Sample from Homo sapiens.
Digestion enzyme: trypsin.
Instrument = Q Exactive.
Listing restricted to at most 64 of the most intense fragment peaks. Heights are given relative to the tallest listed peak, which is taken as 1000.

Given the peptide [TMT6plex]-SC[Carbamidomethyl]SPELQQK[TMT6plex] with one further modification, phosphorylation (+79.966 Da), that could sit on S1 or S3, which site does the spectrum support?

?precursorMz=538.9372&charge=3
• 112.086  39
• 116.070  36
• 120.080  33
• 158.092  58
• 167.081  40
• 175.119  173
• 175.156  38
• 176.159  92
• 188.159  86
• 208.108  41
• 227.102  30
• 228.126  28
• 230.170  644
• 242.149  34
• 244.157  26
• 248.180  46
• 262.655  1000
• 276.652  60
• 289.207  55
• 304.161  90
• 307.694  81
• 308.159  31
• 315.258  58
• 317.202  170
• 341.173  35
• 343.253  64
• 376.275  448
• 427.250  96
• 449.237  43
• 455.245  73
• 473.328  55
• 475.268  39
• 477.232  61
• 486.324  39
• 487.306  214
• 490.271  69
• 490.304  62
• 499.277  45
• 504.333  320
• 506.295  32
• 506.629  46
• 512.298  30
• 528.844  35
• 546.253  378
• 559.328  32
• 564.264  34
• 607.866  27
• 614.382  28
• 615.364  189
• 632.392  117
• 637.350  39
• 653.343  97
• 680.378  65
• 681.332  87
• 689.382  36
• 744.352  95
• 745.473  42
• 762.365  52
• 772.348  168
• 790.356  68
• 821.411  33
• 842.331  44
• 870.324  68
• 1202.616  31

The modification sits at S3, so the peptide is [TMT6plex]-SC[Carbamidomethyl]S[Phospho]PELQQK[TMT6plex]. A fit to b1 at 317.202 and b2 at 477.232 is obtained with S3 and not with S1.

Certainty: high, 99%
Assigned peaks:
376.275  y1
504.333  y2
632.392  y3
745.473  y4
317.202  b1
477.232  b2
870.324  b5
486.324  y2-H2O
487.306  y2-NH3
244.157  y2-NH3^2
614.382  y3-H2O
615.364  y3-NH3
546.253  b3-H3PO4
772.348  b5-H3PO4
289.207  a1
449.237  a2
842.331  a5
230.170  tag ion